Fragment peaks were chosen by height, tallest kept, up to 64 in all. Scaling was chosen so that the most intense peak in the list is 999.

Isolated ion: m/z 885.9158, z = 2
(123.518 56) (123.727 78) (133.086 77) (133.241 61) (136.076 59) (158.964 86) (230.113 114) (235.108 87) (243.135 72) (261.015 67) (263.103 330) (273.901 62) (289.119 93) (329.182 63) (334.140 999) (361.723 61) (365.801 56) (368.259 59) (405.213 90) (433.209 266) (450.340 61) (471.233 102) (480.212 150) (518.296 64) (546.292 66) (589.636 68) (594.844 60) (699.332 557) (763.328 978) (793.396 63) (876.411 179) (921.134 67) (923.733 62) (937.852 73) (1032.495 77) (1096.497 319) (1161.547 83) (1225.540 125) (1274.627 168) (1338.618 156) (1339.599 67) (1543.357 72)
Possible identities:
#1 N(deam)FAVIEGYIPADM(ox)EGK | very high
PTMs: deamidation on N1 and oxidation on M13; Formula: C79H119N17O27S; Calculated mass: 1769.8182 Da; Precursor mass error: -0.7 ppm; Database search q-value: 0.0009; Source protein: A-type ATP synthase subunit I (atpI, A0A060HN12); Protein positions: 293-308; Species: Nitrososphaera viennensis; Measured neutral mass: 1769.817 Da; Residues whose order the peaks leave open: N1-F2, G7-Y8, P10-D12, M13-K16
Marked peaks:
m/z 136.076: immonium Y
m/z 235.108: a2
m/z 243.135: internal IE
m/z 263.103: b2
m/z 334.140: b3
m/z 405.213: a4
m/z 433.209: b4
m/z 480.212: y4
m/z 518.296: a5
m/z 546.292: b5
m/z 699.332: y7-64
m/z 763.328: y7
m/z 876.411: y8
m/z 1032.495: y10-64
m/z 1096.497: y10
m/z 1161.547: y11-64
m/z 1225.540: y11
m/z 1274.627: y12-64
m/z 1338.618: y12

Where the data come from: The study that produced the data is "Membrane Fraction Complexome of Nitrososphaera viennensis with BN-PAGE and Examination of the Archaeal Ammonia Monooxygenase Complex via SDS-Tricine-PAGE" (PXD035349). Organism of origin: Nitrososphaera viennensis EN76. The study characterises the membrane protein complexes of the ammonia-oxidizing archaeon Nitrososphaera viennensis to determine the subunit composition of the ammonia monooxygenase (AMO) complex. Membrane proteins from bioreactor-grown cells were separated by blue native PAGE, and gel bands were analysed by proteomics. The main AMO band was further resolved by SDS-Tricine-PAGE, and an AmoC band was digested with trypsin, chymotrypsin or GluC to distinguish AmoC homologs. Sample conditions: strain: EN76; material: membrane fraction; medium: freshwater medium with ammonium chloride and pyruvate; setting: continuous bioreactor culture; extract: n-dodecyl-beta-D-maltoside solubilised membrane proteins, gel bands. Digested with trypsin. Spectra from Q Exactive HF. These are deconvoluted peaks, so an ion of higher charge, the precursor included, can appear at its 1+ m/z.